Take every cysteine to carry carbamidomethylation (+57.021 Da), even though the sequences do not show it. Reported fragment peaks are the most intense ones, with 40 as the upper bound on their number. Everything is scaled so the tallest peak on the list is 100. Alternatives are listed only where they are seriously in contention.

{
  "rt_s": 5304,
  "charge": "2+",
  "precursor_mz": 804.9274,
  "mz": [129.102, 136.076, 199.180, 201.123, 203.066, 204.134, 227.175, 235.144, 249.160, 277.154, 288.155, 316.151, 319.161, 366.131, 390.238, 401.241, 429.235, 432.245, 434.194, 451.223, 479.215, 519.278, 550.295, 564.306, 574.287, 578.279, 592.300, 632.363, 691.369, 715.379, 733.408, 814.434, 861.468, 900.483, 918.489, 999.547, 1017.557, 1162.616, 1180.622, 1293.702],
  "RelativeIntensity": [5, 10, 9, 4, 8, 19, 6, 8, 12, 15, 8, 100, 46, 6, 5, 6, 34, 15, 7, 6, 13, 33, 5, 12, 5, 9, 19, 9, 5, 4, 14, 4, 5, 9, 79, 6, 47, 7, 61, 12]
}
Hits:
  SDIIYVGQTLSIN[Deamidated]GK | confident
PTMs: deamidation on N13 | Formula: C71H117N17O25 | Precursor mass error: -0.3 ppm | Intensity explained: 91% | Cleavages seen: 12 of 14 | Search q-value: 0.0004 | Neutral mass: 1607.840 Da
Fragment assignments: y1-H2O 129.10; immonium Y 136.08; int II-CO 199.18; int LS 201.12; b2 203.07; y2 204.13; int II 227.18; int IY-CO 249.16; int IY 277.15; a3 288.16; b3 316.15; y3 319.16; int IIY 390.24; a4 401.24; b4 429.24; y4 432.25; y5 519.28; a5 564.31; b5-H2O 574.29; b5 592.30; y6 632.36; b6 691.37; y7 733.41; y8 861.47; y9-H2O 900.48; y9 918.49; y10-H2O 999.55; y10 1017.56; y11-H2O 1162.62; y11 1180.62; y12 1293.70

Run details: The study's record names Escherichia coli and Bacillus subtilis subsp. subtilis 6051-HGW. Conditions of this sample: strain: ATCC 6051; material: cells; medium: Bacillus minimal medium with glucose; treatment: glucose-2-13C labeling; dose: 0% 13C2 glucose (natural abundance). Enzymatic digestion was performed using trypsin. Mass spectrometer: Q Exactive Plus. Fragmentation method: HCD.